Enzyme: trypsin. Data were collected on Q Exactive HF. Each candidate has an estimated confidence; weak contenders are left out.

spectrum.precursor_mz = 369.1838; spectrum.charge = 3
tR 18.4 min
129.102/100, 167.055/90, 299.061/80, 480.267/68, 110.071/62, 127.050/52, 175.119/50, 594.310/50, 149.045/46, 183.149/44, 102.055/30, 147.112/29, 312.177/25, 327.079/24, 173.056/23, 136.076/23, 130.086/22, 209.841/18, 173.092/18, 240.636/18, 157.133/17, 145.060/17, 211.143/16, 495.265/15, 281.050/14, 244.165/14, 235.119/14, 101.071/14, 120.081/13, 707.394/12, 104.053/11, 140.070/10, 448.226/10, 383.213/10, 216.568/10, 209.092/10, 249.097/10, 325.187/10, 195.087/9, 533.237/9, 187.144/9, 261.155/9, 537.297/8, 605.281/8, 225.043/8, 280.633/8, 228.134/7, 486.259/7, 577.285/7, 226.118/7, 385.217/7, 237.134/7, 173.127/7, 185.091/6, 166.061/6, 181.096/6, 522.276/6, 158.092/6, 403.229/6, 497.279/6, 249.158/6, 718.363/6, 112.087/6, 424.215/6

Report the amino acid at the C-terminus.
Arginine, R.

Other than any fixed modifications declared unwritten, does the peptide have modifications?
None.

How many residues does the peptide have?
The peptide is 10 residues long.

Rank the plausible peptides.
1) GDEPINPAHR (99%)

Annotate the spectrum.
480.27 y4, 110.07 immonium H, 175.12 y1, 594.31 y5, 102.06 immonium E, 312.18 y2, 173.06 b2, 240.64 y4^2, 145.06 a2, 707.39 y6, 383.21 y3, 325.19 internal-PIN, 577.29 y5-NH3, 158.09 y1-NH3, 112.09 immonium R-NH3

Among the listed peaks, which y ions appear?
y1, y2, y3, y4, y5 and y6.

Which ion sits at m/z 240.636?
m/z 240.636 is assigned as y4^2, that is, the last 4 residues (PAHR), charge 2+.

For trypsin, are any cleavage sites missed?
Count: 0.

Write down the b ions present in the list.
b2.